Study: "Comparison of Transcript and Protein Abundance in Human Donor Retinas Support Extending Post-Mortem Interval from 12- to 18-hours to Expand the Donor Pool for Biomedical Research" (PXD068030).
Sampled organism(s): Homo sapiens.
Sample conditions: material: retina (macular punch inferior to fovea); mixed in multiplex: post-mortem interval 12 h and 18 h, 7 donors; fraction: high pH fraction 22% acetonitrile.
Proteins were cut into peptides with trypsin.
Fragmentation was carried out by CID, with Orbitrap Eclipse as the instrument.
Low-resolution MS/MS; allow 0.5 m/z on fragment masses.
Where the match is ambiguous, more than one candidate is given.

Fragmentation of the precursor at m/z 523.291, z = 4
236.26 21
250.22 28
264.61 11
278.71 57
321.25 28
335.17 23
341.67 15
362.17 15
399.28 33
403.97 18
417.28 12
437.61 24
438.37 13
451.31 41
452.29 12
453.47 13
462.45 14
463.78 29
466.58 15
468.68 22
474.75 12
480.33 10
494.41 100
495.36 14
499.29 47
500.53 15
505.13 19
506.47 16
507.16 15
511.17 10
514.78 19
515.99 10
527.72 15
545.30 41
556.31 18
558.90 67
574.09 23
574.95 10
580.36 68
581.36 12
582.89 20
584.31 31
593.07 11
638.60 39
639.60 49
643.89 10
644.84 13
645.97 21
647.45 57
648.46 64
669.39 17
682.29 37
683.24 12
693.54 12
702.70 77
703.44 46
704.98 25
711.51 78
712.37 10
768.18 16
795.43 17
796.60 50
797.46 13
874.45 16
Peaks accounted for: 711.51 [y11^2+], 558.90 [b12^3+], 648.46 [b9^2+], 278.71 [b3^2+], 647.45 [y10^2+], 796.60 [y13^2+], 639.60 [b14^3+ or b9-H2O^2+], 499.29 [b2], 545.30 [y4], 682.29 [y5], 399.28 [b5^2+], 584.31 [b8^2+], 463.78 [b6^2+], 250.22 [b2^2+], 704.98 [b10^2+], 335.17 [b4^2+], 582.89 [y9^2+], 556.31 [b3], 795.43 [y6], 669.39 [b4], 768.18 [y12^2+], 527.72 [b7^2+], 362.17 [b1], 462.45 [y7^2+], 417.28 [y3], 683.24 [y5 isotope]
Proposed peptide: [TMTpro]-GHGLQEQLQLHQLER, very strong, 99%
Elemental formula: C84[13C]7H149N27[15N]2O27
Cleavages seen: 12 of 14
Organism: Homo sapiens
Observed mass: 2089.135 Da
Residues whose order the peaks leave open: L13-R15